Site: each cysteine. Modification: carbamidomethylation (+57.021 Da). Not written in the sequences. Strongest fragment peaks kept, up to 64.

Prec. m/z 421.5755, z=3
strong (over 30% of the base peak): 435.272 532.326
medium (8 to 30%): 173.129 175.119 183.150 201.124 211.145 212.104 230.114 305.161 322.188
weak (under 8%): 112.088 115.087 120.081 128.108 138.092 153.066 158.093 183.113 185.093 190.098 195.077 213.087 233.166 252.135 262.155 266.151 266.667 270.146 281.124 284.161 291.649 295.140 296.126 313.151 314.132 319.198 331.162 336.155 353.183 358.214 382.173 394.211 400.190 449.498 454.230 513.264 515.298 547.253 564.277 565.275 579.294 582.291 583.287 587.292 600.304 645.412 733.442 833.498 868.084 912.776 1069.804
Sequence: VTTQTSLPLFR
Probability: 99%
Elemental formula: C57H95N15O17
Theoretical neutral mass: 1261.7030 Da
Mass error: +1.3 ppm
Explained intensity: 81%
Cleavages seen: 7 of 10
From protein: Sorting nexin-1 (SNX1, Q13596)
Location: 167-177
Stretches of unproven order: V1-T2, T3-Q4, T5-S6
Assigned peaks:
- 112.09: immonium R-NH3
- 120.08: immonium F
- 158.09: y1-NH3
- 173.13: a2
- 175.12: y1
- 183.11: b2-H2O
- 183.15: LP-CO internal
- 201.12: b2
- 211.15: LP internal
- 212.10: TQ-H2O internal
- 230.11: TQ internal
- 266.67: y4^2
- 284.16: b3-H2O
- 305.16: y2-NH3
- 313.15: TTQ-H2O internal
- 322.19: y2
- 331.16: TTQ internal
- 358.21: y6-NH3^2
- 435.27: y3
- 513.26: b5-H2O
- 515.30: y4-NH3
- 532.33: y4
- 600.30: b6-H2O
- 645.41: y5
- 833.50: y7

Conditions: Sample species: Homo sapiens. Enzyme: trypsin. Fragmentation mode: HCD.